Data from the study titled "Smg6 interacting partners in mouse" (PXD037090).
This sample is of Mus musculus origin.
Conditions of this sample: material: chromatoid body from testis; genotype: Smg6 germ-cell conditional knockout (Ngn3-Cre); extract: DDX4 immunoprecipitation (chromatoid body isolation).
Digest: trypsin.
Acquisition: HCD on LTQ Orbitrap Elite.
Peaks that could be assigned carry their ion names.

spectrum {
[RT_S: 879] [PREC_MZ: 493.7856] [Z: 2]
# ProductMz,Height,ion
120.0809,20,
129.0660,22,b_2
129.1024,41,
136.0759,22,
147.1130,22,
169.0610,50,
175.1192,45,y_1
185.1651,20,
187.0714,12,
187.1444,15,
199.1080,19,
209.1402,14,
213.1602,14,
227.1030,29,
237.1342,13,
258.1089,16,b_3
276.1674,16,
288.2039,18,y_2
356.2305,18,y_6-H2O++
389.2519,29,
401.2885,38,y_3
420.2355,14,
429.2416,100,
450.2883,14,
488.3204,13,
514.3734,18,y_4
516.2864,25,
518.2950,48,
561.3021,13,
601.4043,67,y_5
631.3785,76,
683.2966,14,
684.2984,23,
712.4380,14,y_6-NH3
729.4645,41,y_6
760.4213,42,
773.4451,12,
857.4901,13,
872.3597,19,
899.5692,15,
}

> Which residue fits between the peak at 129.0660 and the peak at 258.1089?
A difference of 129.0429 is observed; it matches glutamate (E), residue mass 129.0426.

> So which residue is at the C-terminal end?
R, arginine.

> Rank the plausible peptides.
AGEQSILLR
Confidence: 0.99

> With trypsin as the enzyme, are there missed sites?
It has none.